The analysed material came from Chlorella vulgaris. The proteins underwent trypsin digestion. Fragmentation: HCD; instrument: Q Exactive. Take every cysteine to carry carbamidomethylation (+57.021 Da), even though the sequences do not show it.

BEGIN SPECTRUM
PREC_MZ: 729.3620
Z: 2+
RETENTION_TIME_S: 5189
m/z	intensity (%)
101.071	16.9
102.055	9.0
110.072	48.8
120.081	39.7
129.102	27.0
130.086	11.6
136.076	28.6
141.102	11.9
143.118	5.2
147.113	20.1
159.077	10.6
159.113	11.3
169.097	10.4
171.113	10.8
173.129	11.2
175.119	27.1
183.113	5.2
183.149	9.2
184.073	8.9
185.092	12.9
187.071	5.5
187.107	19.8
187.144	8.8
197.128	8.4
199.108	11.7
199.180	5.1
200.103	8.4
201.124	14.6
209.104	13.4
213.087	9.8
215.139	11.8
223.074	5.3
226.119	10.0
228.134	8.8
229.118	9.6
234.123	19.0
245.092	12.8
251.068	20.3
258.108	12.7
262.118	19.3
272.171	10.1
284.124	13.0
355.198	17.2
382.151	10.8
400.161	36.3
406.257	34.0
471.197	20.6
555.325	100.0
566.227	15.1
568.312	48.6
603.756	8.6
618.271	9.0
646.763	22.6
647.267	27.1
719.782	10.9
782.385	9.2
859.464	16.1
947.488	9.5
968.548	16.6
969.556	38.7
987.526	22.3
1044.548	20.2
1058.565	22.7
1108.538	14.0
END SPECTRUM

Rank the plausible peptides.
1. DFHAFVADPSVPR	99%

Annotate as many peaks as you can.
175.12 y1; 272.17 y2; 555.33 y5; 987.53 y9; 1058.57 y10; 400.16 b3; 471.20 b4; 618.27 b5; 245.09 b2-H2O; 382.15 b3-H2O; 284.12 int. ADP; 110.07 H immonium; 120.08 F immonium

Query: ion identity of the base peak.
The ion at m/z 555.325 is y5, corresponding to the last 5 residues (PSVPR), charge 1+.

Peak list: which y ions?
y1, y2, y5, y9 and y10.

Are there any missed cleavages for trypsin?
There are none.